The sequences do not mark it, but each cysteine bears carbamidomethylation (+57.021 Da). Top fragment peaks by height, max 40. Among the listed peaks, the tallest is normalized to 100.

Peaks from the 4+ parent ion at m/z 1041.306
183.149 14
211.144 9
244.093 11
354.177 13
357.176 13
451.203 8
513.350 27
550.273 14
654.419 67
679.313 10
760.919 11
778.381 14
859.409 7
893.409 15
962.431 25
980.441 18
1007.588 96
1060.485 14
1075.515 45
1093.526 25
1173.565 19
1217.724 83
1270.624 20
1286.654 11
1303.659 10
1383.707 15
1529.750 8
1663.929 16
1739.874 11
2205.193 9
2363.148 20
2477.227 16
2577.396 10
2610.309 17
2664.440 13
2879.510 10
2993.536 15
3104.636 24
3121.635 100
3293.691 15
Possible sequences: {"NAQHVEVDSIPLPDMPHAPSNILIQDIPLPGAQPPSILK": "highly likely, 90%"}
Modified residues: none | Share of listed intensity explained: 57% | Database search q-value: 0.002 | Measured neutral mass: 4161.195 Da
Ion assignments:
mz,ion
654.42,y6
1007.59,y10
1217.72,y12
451.20,b4
550.27,b5
679.31,b6
778.38,b7
893.41,b8
980.44,b9
1093.53,b10
1303.66,b12
2363.15,b22
962.43,b9-H2O
1075.52,b10-H2O
183.15,int IP-CO
211.14,int IP
244.09,int QD
354.18,int PGAQ
357.18,int IQD

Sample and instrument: Sample source (organism): Cricetulus griseus. Experimental condition: strain: CHO cells; material: cells; extract: membrane fraction. The protease here was trypsin. The measurements were made on Q Exactive HF. Fragment peaks have been charge-reduced to 1+ wherever their charge could be determined.